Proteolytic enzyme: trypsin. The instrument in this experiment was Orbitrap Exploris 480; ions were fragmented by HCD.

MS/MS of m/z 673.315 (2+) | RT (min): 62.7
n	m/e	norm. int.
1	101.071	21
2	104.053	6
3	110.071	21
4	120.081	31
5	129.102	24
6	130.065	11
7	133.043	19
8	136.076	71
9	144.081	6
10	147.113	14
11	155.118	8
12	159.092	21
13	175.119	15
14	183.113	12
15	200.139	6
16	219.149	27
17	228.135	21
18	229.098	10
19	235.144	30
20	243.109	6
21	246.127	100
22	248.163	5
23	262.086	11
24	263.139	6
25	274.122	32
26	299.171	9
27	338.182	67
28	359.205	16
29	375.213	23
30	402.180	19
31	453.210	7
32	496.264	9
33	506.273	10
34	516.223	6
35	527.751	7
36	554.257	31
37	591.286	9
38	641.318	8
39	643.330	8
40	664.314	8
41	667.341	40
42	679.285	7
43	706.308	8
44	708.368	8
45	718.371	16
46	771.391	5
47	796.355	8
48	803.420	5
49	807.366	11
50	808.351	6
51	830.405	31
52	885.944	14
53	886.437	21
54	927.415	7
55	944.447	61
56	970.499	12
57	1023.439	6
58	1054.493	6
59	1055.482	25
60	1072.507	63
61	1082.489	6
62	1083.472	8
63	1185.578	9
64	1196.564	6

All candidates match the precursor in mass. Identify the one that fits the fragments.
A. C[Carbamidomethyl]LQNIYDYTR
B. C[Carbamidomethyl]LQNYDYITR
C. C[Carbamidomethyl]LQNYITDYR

Final answer: C, C[Carbamidomethyl]LQNYITDYR.

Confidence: almost certain, 99%
Identified fragments:
101.071	immonium Q
133.043	a1
136.076	immonium Y
175.119	y1
243.109	internal QN
246.127	a2
274.122	b2
338.182	y2
402.180	b3
453.210	y3
516.223	b4
527.751	y8-H2O++
554.257	y4
664.314	p-H2O++
667.341	y5
679.285	b5
830.405	y6
927.415	y7-NH3
944.447	y7
1054.493	y8-H2O
1055.482	y8-NH3
1072.507	y8
Looks chimeric with: FVGTGEKLDAIDQFHPSR, 3+, precursor 673.01. Ions: y3 359.205, y4 496.264, y5 643.330, y6 771.391